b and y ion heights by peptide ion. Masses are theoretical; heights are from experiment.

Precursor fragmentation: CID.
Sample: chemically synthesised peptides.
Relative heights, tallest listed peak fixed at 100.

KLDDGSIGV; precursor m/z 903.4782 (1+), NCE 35
786.399; 24 "b8",
775.383; 6 "y8",
729.378; 100 "b7",
662.299; 3 "y7",
616.294; 21 "b6",
547.272; 4 "y6",
529.262; 7 "b5",
472.240; 82 "b4",
432.245; 1 "y5",
375.224; 5 "y4",
357.213; 20 "b3",
288.192; 2 "y3"

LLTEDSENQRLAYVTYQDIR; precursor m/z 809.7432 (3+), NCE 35
1733.870; 1 "b15",
1632.823; 3 "b14",
1533.754; 3 "b13",
1370.691; 7 "b12",
1299.654; 1 "b11",
1241.652; 3 "y10",
1186.570; 2 "b10",
1157.569; 5 "y19 2+",
1128.568; 14 "y9",
1127.055; 9 "b19 2+",
1101.027; 100 "y18 2+",
1070.513; 12 "b18 2+",
1057.531; 40 "y8",
1050.503; 21 "y17 2+",
1030.469; 3 "b9",
1013.000; 10 "b17 2+",
985.982; 23 "y16 2+",
948.971; 5 "b16 2+",
928.469; 17 "y15 2+",
894.468; 37 "y7",
884.952; 6 "y14 2+",
867.439; 22 "b15 2+",
820.431; 7 "y13 2+",
816.915; 2 "b14 2+",
795.400; 61 "y6",
788.367; 12 "b7",
767.381; 42 "b13 2+",
763.410; 8 "y12 2+",
699.380; 5 "y11 2+",
694.352; 41 "y5",
685.849; 23 "b12 2+",
659.325; 5 "b6",
650.331; 16 "b11 2+",
621.330; 5 "y10 2+",
593.789; 14 "b10 2+",
572.293; 6 "b5",
531.289; 13 "y4",
529.269; 4 "y8 2+",
457.266; 2 "b4",
447.738; 3 "y7 2+",
403.230; 5 "y3",
398.203; 2 "y6 2+",
328.223; 3 "b3",
288.203; 10 "y2",
266.148; 1 "y4 2+",
227.175; 1 "b2"

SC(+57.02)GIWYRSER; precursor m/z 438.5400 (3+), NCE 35
923.419; 1 "b7",
767.318; 1 "b6",
710.358; 1 "y5",
613.790; 4 "y9 2+",
604.255; 1 "b5",
570.251; 1 "b9 2+",
533.775; 100 "y8 2+",
505.729; 2 "b8 2+",
505.264; 3 "y7 2+",
462.213; 1 "b7 2+",
448.722; 8 "y6 2+",
418.175; 1 "b4",
391.194; 1 "y3",
355.683; 1 "y5 2+",
305.091; 1 "b3",
304.162; 1 "y2",
274.151; 1 "y4 2+",
248.070; 7 "b2",
196.100; 1 "y3 2+",
175.119; 1 "y1"

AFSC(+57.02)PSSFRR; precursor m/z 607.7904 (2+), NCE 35
1040.462; 73 "b9",
996.468; 14 "y8",
909.436; 11 "y7",
884.361; 2 "b8",
749.405; 47 "y6",
737.292; 3 "b7",
652.353; 8 "y5",
650.260; 2 "b6",
572.272; 35 "y9 2+",
565.320; 23 "y4",
563.228; 35 "b5",
498.738; 100 "y8 2+",
478.288; 13 "y3",
466.175; 11 "b4",
455.222; 25 "y7 2+",
375.206; 39 "y6 2+",
331.220; 7 "y2",
306.145; 20 "b3",
219.113; 29 "b2",
175.119; 11 "y1"

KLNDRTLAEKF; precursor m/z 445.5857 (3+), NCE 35
1041.569; 6 "b9",
979.521; 1 "y8",
912.526; 2 "b8",
864.494; 1 "y7",
841.489; 1 "b7",
728.405; 1 "b6",
708.393; 2 "y6",
627.357; 1 "b5",
607.345; 1 "y5",
603.828; 77 "y10 2+",
585.336; 100 "b10 2+",
547.285; 56 "y9 2+",
521.288; 41 "b9 2+",
494.261; 5 "y4",
490.264; 3 "y8 2+",
471.256; 7 "b4",
456.767; 4 "b8 2+",
432.751; 16 "y7 2+",
423.224; 3 "y3",
421.248; 3 "b7 2+",
364.706; 1 "b6 2+",
356.229; 2 "b3",
354.700; 1 "y6 2+",
314.182; 3 "b5 2+",
304.176; 1 "y5 2+",
294.181; 7 "y2",
242.186; 1 "b2",
212.116; 1 "y3 2+",
166.086; 22 "y1"

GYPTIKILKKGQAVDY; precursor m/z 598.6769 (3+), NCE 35
1398.847; 1 "b13",
1142.730; 1 "b10",
1134.652; 1 "y10",
1021.568; 1 "y9",
1014.635; 1 "b9",
908.484; 1 "y8",
886.540; 1 "b8",
806.975; 15 "b15 2+",
787.469; 100 "y14 2+",
780.389; 1 "y7",
773.456; 1 "b7",
749.461; 10 "b14 2+",
738.943; 5 "y13 2+",
699.927; 1 "b13 2+",
688.419; 2 "y12 2+",
664.408; 1 "b12 2+",
660.372; 1 "b6",
652.294; 1 "y6",
631.877; 1 "y11 2+",
567.830; 1 "y10 2+",
532.277; 3 "b5",
511.287; 1 "y9 2+",
507.821; 3 "b9 2+",
467.214; 1 "y4",
443.773; 1 "b8 2+",
419.193; 1 "b4",
396.177; 1 "y3",
387.231; 1 "b7 2+",
318.145; 1 "b3",
297.108; 3 "y2",
221.092; 3 "b2",
182.081; 2 "y1"

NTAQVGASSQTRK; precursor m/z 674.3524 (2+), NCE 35
1233.655; 1 "y12",
1201.592; 6 "b12",
1132.607; 8 "y11",
1061.570; 19 "y10",
1045.491; 2 "b11",
944.443; 2 "b10",
933.511; 47 "y9",
834.443; 100 "y8",
816.385; 6 "b9",
777.421; 13 "y7",
729.353; 2 "b8",
706.384; 27 "y6",
642.321; 16 "b7",
619.352; 11 "y5",
617.331; 13 "y12 2+",
601.300; 4 "b12 2+",
566.807; 27 "y11 2+",
532.320; 6 "y4",
531.289; 10 "y10 2+",
514.262; 12 "b5",
467.259; 4 "y9 2+",
415.194; 12 "b4",
404.262; 4 "y3",
389.214; 2 "y7 2+",
303.214; 2 "y2",
287.135; 5 "b3",
216.098; 12 "b2"

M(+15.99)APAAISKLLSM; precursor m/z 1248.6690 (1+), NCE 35
1101.634; 2 "y11",
1099.618; 49 "b11",
1030.597; 38 "y10",
1012.586; 100 "b10",
933.544; 1 "y9",
899.502; 43 "b9",
862.507; 5 "y8",
791.470; 7 "y7",
786.418; 11 "b8",
678.385; 17 "y6",
658.323; 5 "b7",
591.353; 5 "y5",
571.291; 17 "b6",
463.258; 1 "y4",
458.207; 6 "b5",
387.170; 1 "b4"

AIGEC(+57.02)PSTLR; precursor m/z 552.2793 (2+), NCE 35
929.440; 6 "b9",
919.430; 100 "y8",
862.409; 9 "y7",
816.356; 3 "b8",
733.366; 78 "y6",
715.308; 2 "b7",
628.276; 1 "b6",
573.336; 77 "y5",
531.223; 28 "b5",
516.761; 11 "y9 2+",
476.283; 3 "y4",
460.219; 54 "y8 2+",
431.708; 4 "y7 2+",
389.251; 5 "y3",
371.193; 21 "b4",
367.187; 21 "y6 2+",
288.203; 5 "y2",
287.171; 1 "y5 2+",
242.150; 5 "b3",
185.128; 15 "b2",
175.119; 2 "y1"

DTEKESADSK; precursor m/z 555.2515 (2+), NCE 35
994.469; 1 "y9",
963.390; 11 "b9",
893.421; 12 "y8",
876.358; 100 "b8",
764.378; 18 "y7",
761.331; 8 "b7",
690.294; 10 "b6",
636.284; 27 "y6",
603.262; 10 "b5",
507.241; 17 "y5",
497.738; 50 "y9 2+",
482.199; 18 "b9 2+",
474.219; 11 "b4",
447.214; 15 "y8 2+",
438.683; 10 "b8 2+",
420.209; 7 "y4",
381.169; 3 "b7 2+",
349.172; 4 "y3",
346.124; 6 "b3",
302.135; 1 "b5 2+",
254.124; 2 "y5 2+",
234.145; 54 "y2",
217.082; 6 "b2"

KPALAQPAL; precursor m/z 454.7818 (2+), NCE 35
780.461; 1 "y8",
777.462; 41 "b8",
706.425; 1 "b7",
683.409; 2 "y7",
612.372; 1 "y6",
609.372; 100 "b6",
499.287; 4 "y5",
481.313; 22 "b5",
428.250; 12 "y4",
410.276; 16 "b4",
389.235; 99 "b8 2+",
353.716; 23 "b7 2+",
305.190; 3 "b6 2+",
300.192; 74 "y3",
297.192; 8 "b3",
241.160; 1 "b5 2+",
226.155; 3 "b2",
205.642; 1 "b4 2+",
203.139; 2 "y2",
132.102; 4 "y1"

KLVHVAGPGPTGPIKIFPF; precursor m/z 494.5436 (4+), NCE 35
1116.645; 1 "y10",
1114.637; 1 "b12",
1019.592; 2 "y9",
956.568; 1 "b10",
918.545; 9 "y8",
905.541; 1 "b18 2+",
861.523; 35 "y7",
859.515; 2 "b9",
857.014; 1 "b17 2+",
817.956; 1 "y16 2+",
802.493; 1 "b8",
783.480; 16 "b16 2+",
764.471; 7 "y6",
749.427; 1 "y15 2+",
726.938; 10 "b15 2+",
705.441; 2 "b7",
699.893; 2 "y14 2+",
664.374; 5 "y13 2+",
662.890; 10 "b14 2+",
651.386; 12 "y5",
648.419; 4 "b6",
635.863; 1 "y12 2+",
616.357; 2 "y18 3+",
606.348; 4 "b13 2+",
587.337; 1 "y11 2+",
578.663; 1 "y17 3+",
577.382; 3 "b5",
545.640; 1 "y16 3+",
523.292; 74 "y4",
510.300; 1 "y9 2+",
484.961; 1 "b15 3+",
478.787; 30 "b10 2+",
442.263; 28 "b14 3+",
430.261; 32 "b9 2+",
410.207; 17 "y3",
404.568; 4 "b13 3+",
401.750; 1 "b8 2+",
372.217; 5 "b12 3+",
341.255; 2 "b3",
326.197; 1 "y5 2+",
324.713; 5 "b6 2+",
319.527; 1 "b10 3+",
289.195; 5 "b5 2+",
287.176; 1 "b9 3+",
268.169; 1 "b8 3+",
263.139; 100 "y2",
242.186; 1 "b2",
239.660; 1 "b4 2+",
193.132; 1 "b5 3+",
171.131; 1 "b3 2+",
166.086; 6 "y1",
160.109; 1 "b4 3+"